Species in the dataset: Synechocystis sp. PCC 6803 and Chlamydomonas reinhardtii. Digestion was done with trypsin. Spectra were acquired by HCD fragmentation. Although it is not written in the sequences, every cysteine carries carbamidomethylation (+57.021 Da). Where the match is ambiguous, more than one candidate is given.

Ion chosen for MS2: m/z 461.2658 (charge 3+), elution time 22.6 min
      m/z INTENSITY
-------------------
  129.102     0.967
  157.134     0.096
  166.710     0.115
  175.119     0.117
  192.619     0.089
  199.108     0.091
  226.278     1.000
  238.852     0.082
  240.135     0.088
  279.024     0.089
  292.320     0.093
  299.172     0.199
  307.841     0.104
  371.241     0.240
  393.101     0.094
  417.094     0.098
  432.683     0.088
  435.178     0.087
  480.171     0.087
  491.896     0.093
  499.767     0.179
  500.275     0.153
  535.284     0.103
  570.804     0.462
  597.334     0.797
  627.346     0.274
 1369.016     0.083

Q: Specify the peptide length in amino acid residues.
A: 13 amino acid residues.

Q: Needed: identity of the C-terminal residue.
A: R, that is, arginine.

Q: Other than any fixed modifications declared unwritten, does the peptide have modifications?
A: No.

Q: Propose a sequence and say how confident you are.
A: KLAASGEKPEPVR
Est. probability: 0.99
Could also be: nothing close

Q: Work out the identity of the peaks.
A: 175.12 (y1), 299.17 (y5++), 371.24 (y3), 499.77 (y9++), 535.28 (y10++), 570.80 (y11++), 597.33 (y5), 627.35 (y12++)